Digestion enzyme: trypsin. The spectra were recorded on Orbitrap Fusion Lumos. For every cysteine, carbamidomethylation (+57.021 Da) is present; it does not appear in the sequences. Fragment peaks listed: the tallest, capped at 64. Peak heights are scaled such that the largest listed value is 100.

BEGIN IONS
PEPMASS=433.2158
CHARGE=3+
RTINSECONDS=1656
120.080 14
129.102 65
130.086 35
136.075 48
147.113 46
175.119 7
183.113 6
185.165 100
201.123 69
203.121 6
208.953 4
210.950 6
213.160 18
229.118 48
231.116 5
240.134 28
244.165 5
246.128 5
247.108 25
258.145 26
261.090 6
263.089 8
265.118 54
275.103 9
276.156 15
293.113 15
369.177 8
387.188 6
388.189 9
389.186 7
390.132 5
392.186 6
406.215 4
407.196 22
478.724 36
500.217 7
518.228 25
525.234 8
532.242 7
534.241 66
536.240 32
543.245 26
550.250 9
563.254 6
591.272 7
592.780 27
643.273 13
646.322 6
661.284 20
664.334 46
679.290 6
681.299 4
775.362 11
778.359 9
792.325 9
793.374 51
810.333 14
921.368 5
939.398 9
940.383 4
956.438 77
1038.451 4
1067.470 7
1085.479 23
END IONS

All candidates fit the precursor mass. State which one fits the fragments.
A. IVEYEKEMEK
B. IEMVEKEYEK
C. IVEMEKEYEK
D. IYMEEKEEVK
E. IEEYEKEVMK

A, namely IVEYEKEMEK.

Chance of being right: 0.99
Peak identities: y1 at 147.11, y2 at 276.16, y3 at 407.20, y4 at 536.24, y5 at 664.33, y6 at 793.37, y7 at 956.44, y7++ at 478.72, y8 at 1085.48, y8++ at 543.25, y9++ at 592.78, b2 at 213.16, y1-H2O at 129.10, y1-NH3 at 130.09, y2-H2O at 258.15, y3-H2O at 389.19, y4-H2O at 518.23, y5-H2O at 646.32, y6-H2O at 775.36, y6-H2O++ at 388.19, y8-H2O at 1067.47, y8-H2O++ at 534.24, a2 at 185.17, int(VE-CO) at 201.12, int(VE) at 229.12, int(EM) at 261.09, int(EY-CO) at 265.12, int(EY-H2O) at 275.10, int(EY) at 293.11, int(EKE-H2O) at 369.18, int(EKE) at 387.19, int(EME) at 390.13, int(EYEK) at 550.25, imm. Y at 136.08